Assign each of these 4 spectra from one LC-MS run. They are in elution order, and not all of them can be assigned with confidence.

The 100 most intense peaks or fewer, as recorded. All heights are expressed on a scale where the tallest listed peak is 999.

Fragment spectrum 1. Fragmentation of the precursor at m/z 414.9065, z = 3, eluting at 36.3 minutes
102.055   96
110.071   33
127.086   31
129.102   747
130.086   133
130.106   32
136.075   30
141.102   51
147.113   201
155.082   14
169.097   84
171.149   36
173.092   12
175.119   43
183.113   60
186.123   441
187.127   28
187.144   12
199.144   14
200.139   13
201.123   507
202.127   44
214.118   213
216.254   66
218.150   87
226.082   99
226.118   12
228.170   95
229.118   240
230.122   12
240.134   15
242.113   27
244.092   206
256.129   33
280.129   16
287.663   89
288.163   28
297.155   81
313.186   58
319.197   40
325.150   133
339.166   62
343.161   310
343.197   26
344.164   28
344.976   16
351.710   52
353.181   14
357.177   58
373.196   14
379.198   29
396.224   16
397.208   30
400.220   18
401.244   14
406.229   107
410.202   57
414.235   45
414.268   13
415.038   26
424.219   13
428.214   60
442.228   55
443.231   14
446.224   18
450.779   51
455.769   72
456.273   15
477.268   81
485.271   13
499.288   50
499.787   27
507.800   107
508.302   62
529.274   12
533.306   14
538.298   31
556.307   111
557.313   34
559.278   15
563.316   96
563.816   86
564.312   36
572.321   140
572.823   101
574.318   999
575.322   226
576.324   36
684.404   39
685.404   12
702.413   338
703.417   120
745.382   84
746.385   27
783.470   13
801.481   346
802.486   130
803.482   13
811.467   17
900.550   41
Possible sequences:
#1 VENVVTILSP(ox)R, favoured
Observed mass: 1241.698 Da
Peak assignments:
201.123 a2
801.481 y7
702.413 y6
343.161 b3
229.118 b2
572.321 y10 2+
325.150 b3-H2O
802.486 y7 isotope
703.417 y6 isotope
507.800 y9 2+
572.823 y10 2+ isotope
102.055 immonium E
563.316 y10-H2O 2+
563.816 y10-H2O 2+ isotope
508.302 y9 2+ isotope
313.186 internal NVV
442.228 b4
351.710 y6 2+
450.779 y8 2+
499.288 y9-NH3 2+
414.235 a4
202.127 a2 isotope
175.119 y1
900.550 y8
684.404 y6-H2O
564.312 y10-H2O 2+ 2nd isotope
136.075 y2-NH3 2+
344.164 b3 isotope
499.787 y9-NH3 2+ isotope
343.197 y6-NH3 2+
401.244 y7 2+
443.231 b4 isotope
424.219 b4-H2O
783.470 y7-H2O
685.404 y6-H2O isotope
230.122 b2 isotope

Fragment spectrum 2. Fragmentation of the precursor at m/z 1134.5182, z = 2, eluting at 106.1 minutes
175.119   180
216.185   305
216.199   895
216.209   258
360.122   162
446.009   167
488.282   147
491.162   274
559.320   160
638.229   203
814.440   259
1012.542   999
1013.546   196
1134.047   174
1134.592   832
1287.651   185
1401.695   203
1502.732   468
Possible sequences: no reliable match
Observed mass: 2267.022 Da

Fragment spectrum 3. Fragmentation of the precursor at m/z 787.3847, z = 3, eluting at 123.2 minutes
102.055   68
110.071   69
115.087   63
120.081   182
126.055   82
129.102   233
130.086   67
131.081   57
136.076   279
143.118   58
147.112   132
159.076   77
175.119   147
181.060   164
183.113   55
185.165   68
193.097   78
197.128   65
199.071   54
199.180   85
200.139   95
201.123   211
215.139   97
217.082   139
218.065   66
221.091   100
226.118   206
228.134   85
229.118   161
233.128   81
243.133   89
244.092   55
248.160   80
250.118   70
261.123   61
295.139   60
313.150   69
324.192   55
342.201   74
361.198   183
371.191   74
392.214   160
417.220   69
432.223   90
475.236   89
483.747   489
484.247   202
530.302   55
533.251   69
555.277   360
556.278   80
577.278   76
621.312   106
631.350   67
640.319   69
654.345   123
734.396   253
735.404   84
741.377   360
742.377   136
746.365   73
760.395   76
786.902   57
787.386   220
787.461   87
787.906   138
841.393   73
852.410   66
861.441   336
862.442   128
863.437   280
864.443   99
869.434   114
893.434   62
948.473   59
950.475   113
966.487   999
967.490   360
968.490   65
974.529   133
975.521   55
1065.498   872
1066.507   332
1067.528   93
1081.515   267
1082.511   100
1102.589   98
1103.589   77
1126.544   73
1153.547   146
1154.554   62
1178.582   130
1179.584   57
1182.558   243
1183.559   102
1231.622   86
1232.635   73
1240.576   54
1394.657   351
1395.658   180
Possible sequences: unidentified
Observed mass: 2359.132 Da

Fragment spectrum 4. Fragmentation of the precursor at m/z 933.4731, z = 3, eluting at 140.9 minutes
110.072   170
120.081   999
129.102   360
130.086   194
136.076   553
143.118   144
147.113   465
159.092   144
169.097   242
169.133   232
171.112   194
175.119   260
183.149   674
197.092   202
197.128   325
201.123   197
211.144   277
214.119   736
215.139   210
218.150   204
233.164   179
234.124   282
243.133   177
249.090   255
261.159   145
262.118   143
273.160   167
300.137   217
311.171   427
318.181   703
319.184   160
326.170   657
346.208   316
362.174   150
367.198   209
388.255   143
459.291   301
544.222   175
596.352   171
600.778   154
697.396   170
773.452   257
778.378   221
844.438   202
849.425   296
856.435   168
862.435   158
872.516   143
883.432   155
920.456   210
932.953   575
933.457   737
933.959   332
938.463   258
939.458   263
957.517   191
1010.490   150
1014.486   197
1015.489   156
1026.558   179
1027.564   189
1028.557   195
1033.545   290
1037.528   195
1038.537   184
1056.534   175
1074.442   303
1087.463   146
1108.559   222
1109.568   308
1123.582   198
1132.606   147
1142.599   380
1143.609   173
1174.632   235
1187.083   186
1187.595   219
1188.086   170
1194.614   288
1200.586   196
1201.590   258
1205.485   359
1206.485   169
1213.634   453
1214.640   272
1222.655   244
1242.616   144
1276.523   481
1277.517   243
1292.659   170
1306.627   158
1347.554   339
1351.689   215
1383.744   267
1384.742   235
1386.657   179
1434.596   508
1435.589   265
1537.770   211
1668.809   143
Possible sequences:
#1 VNPIDFENAEGNLGIANALM(ox)THLAQK with an M+2 precursor, secure
Observed mass: 2797.397 Da (M+2 peak)
Peak assignments:
120.081 immonium F
214.119 b2
326.170 internal PID
147.113 y1
1213.634 y11
311.171 b3
1142.599 y10
129.102 y1-H2O
346.208 y3
459.291 y4
1214.640 y11 isotope
1383.744 y13
1384.742 y13 isotope
1187.595 y22 2+ isotope
844.438 y7
197.092 b2-NH3
1028.557 y9
130.086 y1-NH3
957.517 y8
1187.083 y22 2+
1143.609 y10 isotope
596.352 y5
110.072 immonium H
697.396 y6
362.174 internal LM(ox)T

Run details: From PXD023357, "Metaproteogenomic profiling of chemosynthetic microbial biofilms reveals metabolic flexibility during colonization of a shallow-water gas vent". The sample: organism: microbial mat metagenome (Epsilon- and Gammaproteobacteria); material: filamentous microbial biofilm; setting: shallow-water marine gas vent, about 3 m depth; extract: total protein, Laemmli buffer and urea, in-gel trypsin digest; method: label-free nanoLC-MS/MS, C18, Q Exactive HF, data-dependent acquisition. The proteins underwent trypsin digestion.